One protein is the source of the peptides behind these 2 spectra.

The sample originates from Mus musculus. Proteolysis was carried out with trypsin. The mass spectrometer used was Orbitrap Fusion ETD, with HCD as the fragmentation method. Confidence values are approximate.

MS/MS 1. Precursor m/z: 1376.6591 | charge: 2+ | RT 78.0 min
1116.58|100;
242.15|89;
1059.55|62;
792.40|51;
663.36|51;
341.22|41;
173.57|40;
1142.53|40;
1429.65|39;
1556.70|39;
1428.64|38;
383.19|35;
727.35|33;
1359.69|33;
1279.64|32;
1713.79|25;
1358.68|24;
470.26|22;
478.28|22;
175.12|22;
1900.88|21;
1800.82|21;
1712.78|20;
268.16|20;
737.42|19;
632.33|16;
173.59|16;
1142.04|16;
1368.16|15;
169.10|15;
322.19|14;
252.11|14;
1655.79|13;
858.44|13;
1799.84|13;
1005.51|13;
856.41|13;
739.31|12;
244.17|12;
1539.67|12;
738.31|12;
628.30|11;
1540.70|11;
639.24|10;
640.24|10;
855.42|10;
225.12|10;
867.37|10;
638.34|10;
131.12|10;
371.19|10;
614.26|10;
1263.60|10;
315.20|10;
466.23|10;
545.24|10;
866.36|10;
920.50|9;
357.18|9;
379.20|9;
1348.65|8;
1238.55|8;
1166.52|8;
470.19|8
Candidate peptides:
- LQVEPAVDTSGVQC[Methylthio]YGPGIEGQGVFR - 99%
Fragment ions:
175.12	y1
322.19	y2
478.28	y4
663.36	y6
792.40	y7
1059.55	y10
1116.58	y11
1279.64	y12
1428.64	y13
1556.70	y14
1655.79	y15
1712.78	y16
1799.84	y17
1900.88	y18
1142.04	y22²⁺
242.15	b2
341.22	b3
470.26	b4
638.34	b6
737.42	b7
1539.67	y14-NH3
225.12	b2-NH3
1368.16	precursor-NH3²⁺
169.10	PA internal
268.16	PAV internal
357.18	QVE internal
383.19	PAVD internal
1142.53	y22²⁺ M+1
1429.65	y13 M+1
1713.79	y16 M+1
Probably mixed in: NHEEEVQGLEAQIASSGLTVEVDAPK/2 at m/z 1375.68, with y2 244.17, b2 252.11, y3 315.20, b5 639.24, b6 738.31, b7 866.36

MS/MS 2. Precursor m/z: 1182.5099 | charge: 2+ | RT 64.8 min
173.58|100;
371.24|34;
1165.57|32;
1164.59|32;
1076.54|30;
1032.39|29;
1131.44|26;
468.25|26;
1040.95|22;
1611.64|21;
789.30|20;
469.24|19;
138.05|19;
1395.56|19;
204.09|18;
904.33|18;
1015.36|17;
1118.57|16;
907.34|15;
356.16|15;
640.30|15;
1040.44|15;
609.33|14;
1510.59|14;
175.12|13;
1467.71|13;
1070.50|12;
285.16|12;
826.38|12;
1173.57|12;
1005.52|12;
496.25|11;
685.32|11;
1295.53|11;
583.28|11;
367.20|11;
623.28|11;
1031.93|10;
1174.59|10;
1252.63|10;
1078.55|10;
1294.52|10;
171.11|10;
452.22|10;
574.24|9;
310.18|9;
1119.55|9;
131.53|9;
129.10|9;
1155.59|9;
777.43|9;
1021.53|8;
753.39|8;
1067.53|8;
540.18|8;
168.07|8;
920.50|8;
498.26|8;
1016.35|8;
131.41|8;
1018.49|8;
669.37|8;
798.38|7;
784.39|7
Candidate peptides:
- VANPSGNLTDTYVQDC[Methylthio]GDGTYK - 99%
Fragment ions:
310.18	y2
468.25	y4
583.28	y5
789.30	y7
904.33	y8
1032.39	y9
1131.44	y10
1294.52	y11
1395.56	y12
1510.59	y13
1611.64	y14
1040.44	y19²⁺
171.11	b2
285.16	b3
469.24	b5
640.30	b7
753.39	b8
1070.50	b11
129.10	y1-H2O
1015.36	y9-NH3
1031.93	y19-NH3²⁺
452.22	b5-NH3
623.28	b7-NH3
356.16	NPSG internal
1040.95	y19²⁺ M+1
1295.53	y11 M+1

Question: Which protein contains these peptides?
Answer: Filamin-A (Flna, Q8BTM8).